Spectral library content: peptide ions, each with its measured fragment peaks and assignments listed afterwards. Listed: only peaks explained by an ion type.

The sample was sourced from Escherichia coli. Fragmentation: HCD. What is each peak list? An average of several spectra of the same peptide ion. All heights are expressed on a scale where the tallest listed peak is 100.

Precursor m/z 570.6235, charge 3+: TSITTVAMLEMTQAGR
143.118 14 int(VA-CO)
158.093 12 y(1)-NH3
161.093 18 a(2)
171.077 21 b(2)-H2O
171.113 12 int(VA)
175.120 38 y(1)
189.088 28 b(2)
197.129 22 int(IT-H2O)
215.140 34 int(IT)
230.115 22 int(TQ)
232.141 20 y(2)
233.096 12 int(MT)
243.135 26 int(LE)
284.162 28 b(3)-H2O
303.179 39 y(3)
385.208 13 b(4)-H2O
414.211 12 y(4)-NH3
431.238 39 y(4)
532.286 93 y(5)
585.325 12 b(6)-H2O
645.318 11 y(6)-H2O
656.364 21 b(7)-H2O
663.326 100 y(6)
674.371 13 b(7)
774.357 22 y(7)-H2O
787.404 11 b(8)-H2O
792.370 99 y(7)
905.454 39 y(8)
1036.494 14 y(9)
1107.532 13 y(10)
Confidence: 99%